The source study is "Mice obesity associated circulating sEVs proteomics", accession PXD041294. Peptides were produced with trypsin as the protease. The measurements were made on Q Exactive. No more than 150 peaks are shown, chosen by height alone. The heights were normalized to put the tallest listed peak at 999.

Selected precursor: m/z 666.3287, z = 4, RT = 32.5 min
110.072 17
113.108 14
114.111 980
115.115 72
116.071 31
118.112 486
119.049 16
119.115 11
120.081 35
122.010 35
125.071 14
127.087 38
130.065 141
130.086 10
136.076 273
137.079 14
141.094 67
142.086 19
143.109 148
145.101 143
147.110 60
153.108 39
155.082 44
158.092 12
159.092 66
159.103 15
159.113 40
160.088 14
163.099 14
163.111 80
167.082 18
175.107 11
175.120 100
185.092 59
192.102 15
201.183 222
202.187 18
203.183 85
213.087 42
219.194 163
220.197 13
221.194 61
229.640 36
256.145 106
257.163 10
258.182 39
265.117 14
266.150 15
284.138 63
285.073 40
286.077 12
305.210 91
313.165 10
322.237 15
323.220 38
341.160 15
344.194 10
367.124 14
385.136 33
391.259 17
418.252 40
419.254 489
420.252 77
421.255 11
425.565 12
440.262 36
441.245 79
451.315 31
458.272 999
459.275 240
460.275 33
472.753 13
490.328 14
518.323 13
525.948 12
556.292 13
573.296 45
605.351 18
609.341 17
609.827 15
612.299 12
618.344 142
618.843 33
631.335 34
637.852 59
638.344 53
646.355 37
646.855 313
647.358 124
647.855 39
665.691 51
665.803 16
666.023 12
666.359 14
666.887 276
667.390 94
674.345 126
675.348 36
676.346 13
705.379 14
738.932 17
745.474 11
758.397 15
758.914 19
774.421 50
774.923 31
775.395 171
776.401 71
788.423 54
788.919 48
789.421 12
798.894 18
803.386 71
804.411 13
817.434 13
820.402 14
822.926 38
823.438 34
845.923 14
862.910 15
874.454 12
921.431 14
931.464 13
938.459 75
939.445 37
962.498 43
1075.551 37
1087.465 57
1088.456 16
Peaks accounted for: y1 +R at 175.120, y4 +PSV at 458.272, y4++ at 229.640, y5 +D at 573.296, y6 +T at 674.345, y7 +T at 775.395, y8 +Y at 938.459, y9 +C[+45.9877] at 1087.465, b1 +[+304.2054]-N at 419.254, b3 +PD at 631.335, b5 +GD at 803.386, b6++ +K[+304.2054] at 618.344, b7++ +G at 646.855, b9++ +PW at 788.423, b10++ +C[+45.9877] at 862.910, y1-NH3 at 158.092, y2-NH3 at 257.163, y3-NH3 at 344.194, y4-H2O at 440.262, y4-NH3 at 441.245, y8-NH3 at 921.431, b6-H2O++ at 609.341, b6-NH3++ at 609.827, b7-H2O++ at 637.852, b7-NH3++ at 638.344, a1 at 391.259, internal-GP-CO at 127.087, internal-GP at 155.082, internal-PS-H2O at 167.082, internal-PS at 185.092, internal-PD at 213.087, internal-PW-CO at 256.145, internal-YT at 265.117, internal-PW at 284.138, internal-GPW at 341.160, internal-PDGD at 385.136, internal-K[+304.2054]G at 490.328, internal-PDGDK[+304.2054] at 817.434, internal-PDGDK[+304.2054]G at 874.454, imm Y at 136.076, imm W at 159.092, tag ion at 305.210, reporter at 113.108, reporter at 114.111, reporter at 115.115, reporter at 118.112, reporter at 119.115, imm Y iso1 at 137.079, y4 iso1 at 459.275, y4 iso2 at 460.275, b6++ iso1 at 618.843, b7++ iso1 at 647.358, b7++ iso2 at 647.855, y6 iso1 at 675.348, y6 iso2 at 676.346, y7 iso1 at 776.401, b9++ iso1 at 788.919, b9++ iso2 at 789.421
Candidates, best first:
1) [+304.2054]-NPDGDK[+304.2054]GPWC[+45.9877]YTTDPSVR [high]